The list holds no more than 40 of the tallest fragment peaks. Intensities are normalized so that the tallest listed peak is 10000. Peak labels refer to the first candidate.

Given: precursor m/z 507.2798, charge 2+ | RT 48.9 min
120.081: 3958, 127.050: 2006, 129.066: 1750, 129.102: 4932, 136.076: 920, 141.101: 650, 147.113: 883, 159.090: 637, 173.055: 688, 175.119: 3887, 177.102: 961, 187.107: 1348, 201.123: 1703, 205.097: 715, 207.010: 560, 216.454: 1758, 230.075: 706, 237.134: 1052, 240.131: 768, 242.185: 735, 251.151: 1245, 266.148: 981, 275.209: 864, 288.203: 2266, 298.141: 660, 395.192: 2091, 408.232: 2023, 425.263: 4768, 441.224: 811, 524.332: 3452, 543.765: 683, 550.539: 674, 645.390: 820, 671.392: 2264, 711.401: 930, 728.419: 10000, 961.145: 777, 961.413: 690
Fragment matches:
120.081	Imm-F
173.055	b2
175.119	y1
177.102	GF-CO internal
205.097	GF internal
237.134	VH internal
251.151	HL internal
288.203	y2
408.232	y3-NH3
425.263	y3
441.224	GFVH internal
524.332	y4
671.392	y5
711.401	y6-NH3
728.419	y6
Proposed peptide: GDIGFVHLR (0.99)
Calculated mass: 1012.5454 Da
Precursor mass error: -0.4 ppm
Share of listed intensity explained: 59%
Cleavages seen: 7 of 8

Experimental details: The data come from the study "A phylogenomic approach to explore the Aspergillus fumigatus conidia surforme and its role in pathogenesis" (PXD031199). Recorded for this sample: material: conidial surface peptides (trypsin shaving); medium: potato dextrose agar. enzyme=trypsin. Spectra from Q Exactive HF.